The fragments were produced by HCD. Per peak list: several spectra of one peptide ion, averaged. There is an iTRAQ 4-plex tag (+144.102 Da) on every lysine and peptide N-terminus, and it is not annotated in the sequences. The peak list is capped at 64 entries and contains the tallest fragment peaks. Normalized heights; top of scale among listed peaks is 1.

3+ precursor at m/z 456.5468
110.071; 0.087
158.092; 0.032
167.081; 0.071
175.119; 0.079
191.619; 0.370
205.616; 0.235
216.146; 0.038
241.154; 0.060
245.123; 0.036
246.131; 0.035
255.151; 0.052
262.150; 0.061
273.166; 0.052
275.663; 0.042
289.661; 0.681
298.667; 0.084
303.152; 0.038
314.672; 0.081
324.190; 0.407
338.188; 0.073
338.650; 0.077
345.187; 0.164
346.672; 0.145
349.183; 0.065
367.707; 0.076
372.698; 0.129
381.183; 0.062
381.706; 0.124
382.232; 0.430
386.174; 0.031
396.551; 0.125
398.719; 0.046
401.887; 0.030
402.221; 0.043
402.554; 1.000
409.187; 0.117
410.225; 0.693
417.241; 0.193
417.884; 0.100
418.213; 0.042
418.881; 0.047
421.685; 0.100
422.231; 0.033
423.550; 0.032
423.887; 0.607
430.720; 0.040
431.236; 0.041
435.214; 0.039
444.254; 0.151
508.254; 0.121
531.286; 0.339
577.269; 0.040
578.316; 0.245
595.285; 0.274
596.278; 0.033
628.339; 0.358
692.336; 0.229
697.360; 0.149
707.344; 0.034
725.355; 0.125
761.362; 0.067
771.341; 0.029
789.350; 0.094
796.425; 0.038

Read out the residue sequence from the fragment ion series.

Charge 3+ and m/z 456.5468 put the neutral mass of the precursor at 1366.619 Da.

Starting from water plus a proton (19.018), the y series reads from the C-terminus:
y1 175.119: +156.101 = R
y2 262.150: +87.031 = S
y3 409.187: +147.037 = M(+15.99)
y4 508.254: +99.067 = V
y5 595.285: +87.031 = S
y6 692.336: +97.051 = P
Going from the last y ion to the whole peptide (MH+): 675.29 = a gap (residues unknown)

b ions in order from the N-terminus, measured from a proton (1.007):
b1 216.146: +215.139 = A with the terminal +144.10
b2 273.166: +57.020 = G
b3 410.225: +137.059 = H

From b 410.225, y 692.336 and the neutral mass: 266.07 = a gap that could be C + Y

Sequence with mass gaps: AGH[gap 266.07]PSVM(ox)SR.

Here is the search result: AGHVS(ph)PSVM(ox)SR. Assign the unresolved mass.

VS(ph) accounts for the 266.07 gap (calc. 266.067).
Total: 1366.619 Da calculated, 1366.619 Da from the precursor.

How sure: almost certain
Interpreted peaks: 110.07 immonium H, 158.09 y1-NH3, 175.12 y1, 205.62 b3++, 216.15 b1, 245.12 y2-NH3, 255.15 b4++, 262.15 y2, 273.17 b2, 289.66 b5-H3PO4++, 314.67 y6-CH4SO++, 338.19 b6-H3PO4++, 338.65 b5++, 345.19 y3-CH4SO, 346.67 y6++, 381.18 y7-H3PO4++, 381.71 b7-H3PO4++, 382.23 a3, 409.19 y3, 410.23 b3, 421.69 b7-H2O++, 423.89 precursor-H3PO4+++, 430.72 y8-H3PO4++, 431.24 b8-H3PO4++, 435.21 precursor-CH4SO+++, 444.25 y4-CH4SO, 508.25 y4, 531.29 y5-CH4SO, 577.27 y5-H2O, 578.32 b5-H3PO4, 595.29 y5, 628.34 y6-CH4SO, 692.34 y6, 761.36 y7-H3PO4